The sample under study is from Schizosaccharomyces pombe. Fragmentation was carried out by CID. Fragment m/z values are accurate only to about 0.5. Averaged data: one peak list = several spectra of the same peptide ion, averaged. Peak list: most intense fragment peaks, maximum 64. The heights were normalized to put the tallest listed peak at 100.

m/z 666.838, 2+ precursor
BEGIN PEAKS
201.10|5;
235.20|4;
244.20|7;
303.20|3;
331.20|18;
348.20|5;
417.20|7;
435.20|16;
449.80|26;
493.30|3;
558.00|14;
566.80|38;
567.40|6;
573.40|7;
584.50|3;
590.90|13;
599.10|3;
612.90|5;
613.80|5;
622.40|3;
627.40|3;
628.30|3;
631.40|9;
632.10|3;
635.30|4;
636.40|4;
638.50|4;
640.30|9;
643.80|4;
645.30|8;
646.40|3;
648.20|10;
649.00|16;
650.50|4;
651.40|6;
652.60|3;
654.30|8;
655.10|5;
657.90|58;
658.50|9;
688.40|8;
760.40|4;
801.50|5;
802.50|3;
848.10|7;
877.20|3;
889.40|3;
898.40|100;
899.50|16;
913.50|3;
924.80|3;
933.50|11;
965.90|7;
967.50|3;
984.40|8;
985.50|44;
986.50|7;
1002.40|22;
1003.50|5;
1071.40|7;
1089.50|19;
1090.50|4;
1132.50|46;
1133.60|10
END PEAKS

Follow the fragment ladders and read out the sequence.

A precursor at m/z 666.838 with charge 2+ means a neutral mass of 1331.661 Da.

We read the y series from the C-terminus, starting from water plus a proton (19.018):
y2 244.20: +225.18 = possibly K/Q + P (order not shown)
y3 331.20: +87.00 = S
y5 573.40: +242.20 = possibly E + L/I, or K/Q + N (order not shown)
y6 688.40: +115.00 = D
y7 801.50: +113.10 = L/I
y8 898.40: +96.90 = P
y9 985.50: +87.10 = S
y10 1132.50: +147.00 = F
What is left from the last y ion to MH+: 200.17 = possibly A + E, or C + P, or L/I + S, or T + V (order not shown)

With a proton (1.007) as the starting point, the b ladder from the N-terminus reads:
b2 201.10: +200.09 = possibly A + E, or C + P, or L/I + S, or T + V (order not shown)
b3 348.20: +147.10 = F
b4 435.20: +87.00 = S
b6 645.30: +210.10 = possibly L/I + P (order not shown)
b7 760.40: +115.10 = D
b8 889.40: +129.00 = E
b9 1002.40: +113.00 = L/I
b10 1089.50: +87.10 = S
What remains between the final b ion and the whole peptide (MH+, less water)? 225.16 = possibly K/Q + P (order not shown)

That gives [200.09 Da]FSPLDELS[225.18 Da]; these steps do not settle the rest. Read L as L or I.

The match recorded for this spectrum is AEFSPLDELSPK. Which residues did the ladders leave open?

- AE: calculated 200.080, observed 200.09
- PK: calculated 225.148, observed 225.18
Total: 1331.661 Da calculated, 1331.661 Da from the precursor.

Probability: 0.99
Peak labels: 244.20: y2 | 331.20: y3 | 573.40: y5 | 688.40: y6 | 801.50: y7 | 898.40: y8 | 449.80: y8(2+) | 985.50: y9 | 493.30: y9(2+) | 1132.50: y10 | 566.80: y10(2+) | 631.40: y11(2+) | 201.10: b2 | 348.20: b3 | 435.20: b4 | 645.30: b6 | 760.40: b7 | 889.40: b8 | 1002.40: b9 | 1089.50: b10 | 967.50: y9-H2O | 558.00: y10-H2O(2+) | 417.20: b4-H2O | 627.40: b6-H2O | 984.40: b9-H2O | 1071.40: b10-H2O | 657.90: precursor-H2O(2+) | 646.40: b6 isotope | 802.50: y7 isotope | 899.50: y8 isotope | 986.50: y9 isotope | 1003.50: b9 isotope | 1090.50: b10 isotope | 1133.60: y10 isotope